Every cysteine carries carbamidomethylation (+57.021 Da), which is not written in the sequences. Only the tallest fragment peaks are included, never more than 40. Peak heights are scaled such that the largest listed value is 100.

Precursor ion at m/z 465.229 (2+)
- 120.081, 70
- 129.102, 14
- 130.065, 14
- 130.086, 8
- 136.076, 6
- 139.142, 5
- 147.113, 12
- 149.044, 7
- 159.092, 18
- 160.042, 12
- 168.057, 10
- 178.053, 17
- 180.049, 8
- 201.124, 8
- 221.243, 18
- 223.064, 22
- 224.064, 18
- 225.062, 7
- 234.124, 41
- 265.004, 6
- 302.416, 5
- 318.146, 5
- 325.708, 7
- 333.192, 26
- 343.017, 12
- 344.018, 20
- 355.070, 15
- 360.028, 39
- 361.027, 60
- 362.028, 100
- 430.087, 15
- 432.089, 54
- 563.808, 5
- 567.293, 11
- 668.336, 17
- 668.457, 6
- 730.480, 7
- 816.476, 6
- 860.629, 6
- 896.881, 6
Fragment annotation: F immonium (120.081), y1-H2O (129.102), y1-NH3 (130.086), y1 (147.113), W immonium (159.092), a2 (234.124), y2 (333.192), y4 (567.293), y5 (668.336)
Matches:
  NFTSFWK, probability 0.90
Theoretical neutral mass: 928.4443 Da | Bonds covered: 4 of 6 | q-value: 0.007 | Precursor neutral mass: 928.443 Da | Order not fixed by the main ion series: N1-F2, S4-F5

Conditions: Proteins were proteolysed with trypsin. The instrument in this experiment was Orbitrap Fusion. Fragments with a clear isotope pattern were recalculated as singly charged ions.